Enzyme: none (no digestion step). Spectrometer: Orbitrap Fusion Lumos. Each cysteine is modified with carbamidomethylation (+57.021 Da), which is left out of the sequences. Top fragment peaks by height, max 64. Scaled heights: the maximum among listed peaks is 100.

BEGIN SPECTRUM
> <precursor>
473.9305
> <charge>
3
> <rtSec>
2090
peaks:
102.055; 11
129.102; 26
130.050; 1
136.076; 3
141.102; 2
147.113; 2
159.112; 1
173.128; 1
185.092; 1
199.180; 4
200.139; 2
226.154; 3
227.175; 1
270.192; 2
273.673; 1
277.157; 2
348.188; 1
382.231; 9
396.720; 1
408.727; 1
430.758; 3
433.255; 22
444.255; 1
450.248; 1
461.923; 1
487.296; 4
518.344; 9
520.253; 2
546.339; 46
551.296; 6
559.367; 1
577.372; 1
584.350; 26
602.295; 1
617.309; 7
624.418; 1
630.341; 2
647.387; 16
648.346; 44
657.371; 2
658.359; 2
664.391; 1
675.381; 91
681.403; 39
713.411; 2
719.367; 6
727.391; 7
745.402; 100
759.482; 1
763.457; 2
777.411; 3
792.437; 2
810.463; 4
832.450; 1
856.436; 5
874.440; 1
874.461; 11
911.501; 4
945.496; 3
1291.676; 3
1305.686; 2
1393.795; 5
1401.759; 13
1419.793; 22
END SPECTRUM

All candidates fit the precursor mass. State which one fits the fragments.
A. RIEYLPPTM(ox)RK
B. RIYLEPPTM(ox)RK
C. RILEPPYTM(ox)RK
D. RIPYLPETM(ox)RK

The answer is B, RIYLEPPTM(ox)RK.

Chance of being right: 0.99
Fragment ions:
imm. E: 102.055
y(1)-H2O: 129.102
imm. Y: 136.076
y(1): 147.113
b(2): 270.192
b(4)++: 273.673
b(3): 433.255
y(3): 450.248
y(4)-CH4SO: 487.296
a(4): 518.344
b(4): 546.339
y(4): 551.296
y(5)-CH4SO: 584.350
y(5)-H2O: 630.341
a(5): 647.387
y(5): 648.346
b(5)-H2O: 657.371
b(5)-NH3: 658.359
b(5): 675.381
y(6)-CH4SO: 681.403
y(6)-H2O: 727.391
y(6): 745.402
y(7)-H2O: 856.436
y(7): 874.440